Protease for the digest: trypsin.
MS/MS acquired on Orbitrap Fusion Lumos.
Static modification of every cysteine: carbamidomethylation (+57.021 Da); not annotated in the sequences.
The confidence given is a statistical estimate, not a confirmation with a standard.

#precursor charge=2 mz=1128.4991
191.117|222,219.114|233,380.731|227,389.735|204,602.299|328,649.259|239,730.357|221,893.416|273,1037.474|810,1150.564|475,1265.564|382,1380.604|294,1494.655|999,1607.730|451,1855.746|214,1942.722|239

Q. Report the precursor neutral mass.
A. Take the m/z, subtract 1.00728, multiply what remains by 2, and you get 2254.984 Da.

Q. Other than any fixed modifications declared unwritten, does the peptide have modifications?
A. No, none.

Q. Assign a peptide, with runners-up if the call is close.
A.
- AFEDWLNDDLGSYQGAQGNR 99%

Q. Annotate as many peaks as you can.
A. 191.117 -> a2, 219.114 -> b2, 602.299 -> y6, 649.259 -> b5, 730.357 -> y7, 893.416 -> y8, 1037.474 -> y10, 1150.564 -> y11, 1265.564 -> y12, 1380.604 -> y13, 1494.655 -> y14, 1607.730 -> y15